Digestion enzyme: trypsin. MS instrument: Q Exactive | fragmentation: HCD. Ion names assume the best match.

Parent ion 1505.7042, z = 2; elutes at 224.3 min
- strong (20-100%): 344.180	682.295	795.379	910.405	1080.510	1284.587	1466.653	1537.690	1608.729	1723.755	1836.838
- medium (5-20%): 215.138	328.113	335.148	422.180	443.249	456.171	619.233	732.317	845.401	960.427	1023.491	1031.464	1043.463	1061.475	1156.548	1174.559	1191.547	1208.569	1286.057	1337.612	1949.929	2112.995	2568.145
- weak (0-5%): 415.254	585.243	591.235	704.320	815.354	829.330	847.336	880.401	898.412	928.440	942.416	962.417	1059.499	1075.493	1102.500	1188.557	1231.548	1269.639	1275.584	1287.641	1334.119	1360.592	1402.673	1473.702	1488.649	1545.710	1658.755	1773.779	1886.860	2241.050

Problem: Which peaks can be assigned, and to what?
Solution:
215.138: b2
328.113: int(PDD)
335.148: y2
344.180: b3
415.254: a4
422.180: y3
443.249: b4
456.171: int(PDDQ)
585.243: y4
619.233: int(PDDQY)
682.295: y5
732.317: int(PDDQYI)
795.379: y6
880.401: b8-18
898.412: b8
910.405: y7
1023.491: y8
1043.463: b9-18
1061.475: b9
1080.510: y9
1156.548: b10-18
1174.559: b10
1191.547: y10-17
1208.569: y10
1269.639: b11-18
1275.584: y22-18^2+
1284.587: y22^2+
1287.641: b11
1334.119: y23^2+
1337.612: y11
1402.673: b12
1466.653: y12
1473.702: b13
1537.690: y13
1608.729: y14
1723.755: y15
1836.838: y16
1949.929: y17
2112.995: y18
2241.050: y19
2568.145: y22

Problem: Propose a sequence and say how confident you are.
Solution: TIEVPDDQYILDAAEEQGIDLPYSC[+57.0215]R
Match confidence: 0.99